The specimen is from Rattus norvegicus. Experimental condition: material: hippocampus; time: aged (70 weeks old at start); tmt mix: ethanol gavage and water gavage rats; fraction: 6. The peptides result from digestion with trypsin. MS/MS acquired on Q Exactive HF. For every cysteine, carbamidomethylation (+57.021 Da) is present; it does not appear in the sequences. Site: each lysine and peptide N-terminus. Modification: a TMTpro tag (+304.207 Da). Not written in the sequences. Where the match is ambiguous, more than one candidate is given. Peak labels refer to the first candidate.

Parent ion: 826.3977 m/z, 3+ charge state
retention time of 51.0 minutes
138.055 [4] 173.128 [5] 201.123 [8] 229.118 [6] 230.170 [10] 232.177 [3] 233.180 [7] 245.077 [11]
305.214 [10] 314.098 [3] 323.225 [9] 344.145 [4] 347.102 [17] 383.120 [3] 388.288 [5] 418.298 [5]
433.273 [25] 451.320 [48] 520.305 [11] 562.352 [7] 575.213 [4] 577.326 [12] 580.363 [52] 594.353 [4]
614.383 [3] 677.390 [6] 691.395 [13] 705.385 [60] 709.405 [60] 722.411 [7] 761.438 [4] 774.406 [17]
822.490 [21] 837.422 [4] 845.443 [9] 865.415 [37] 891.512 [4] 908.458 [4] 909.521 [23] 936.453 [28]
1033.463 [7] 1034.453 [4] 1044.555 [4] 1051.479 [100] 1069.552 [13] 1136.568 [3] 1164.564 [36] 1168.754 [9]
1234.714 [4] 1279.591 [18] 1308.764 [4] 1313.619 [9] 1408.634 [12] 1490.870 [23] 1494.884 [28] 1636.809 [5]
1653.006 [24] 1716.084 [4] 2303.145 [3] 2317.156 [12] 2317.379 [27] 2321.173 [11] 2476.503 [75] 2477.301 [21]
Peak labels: y1+ +K = 451.320; y2+ +E = 580.363; y3+ +E = 709.405; y4+ +L = 822.490; y5+ +S = 909.521; y6+ +C = 1069.552; y8+ +DE = 1313.619; b1+ +Q = 433.273; b2+ +S = 520.305; b3+ +G = 577.326; b4+ +Q = 705.385; b5+ +C = 865.415; b6+ +A = 936.453; b7+ +D = 1051.479; b8+ +I = 1164.564; b9+ +D = 1279.591; b10+ +E = 1408.634; y2-H2O+ = 562.352; y3-H2O+ = 691.395; y5-H2O+ = 891.512; b7-H2O+ = 1033.463; b7-NH3+ = 1034.453; a4+ = 677.390; a5+ = 837.422; a6+ = 908.458; a8+ = 1136.568; SL-CO internal = 173.128; SL internal = 201.123; DI internal = 229.118; DE internal = 245.077; DID internal = 344.145; CAD internal = 347.102; intact tag = 305.214
Best match: QSGQCADIDECSLEEK (99%)
Formula: C88[13C]14H167N23[15N]4O39S2
Calculated mass: 2476.1707 Da
Matched intensity: 66%
Cleavages seen: 15 of 15
Organism: Rattus norvegicus
Order not shown by the fragments: none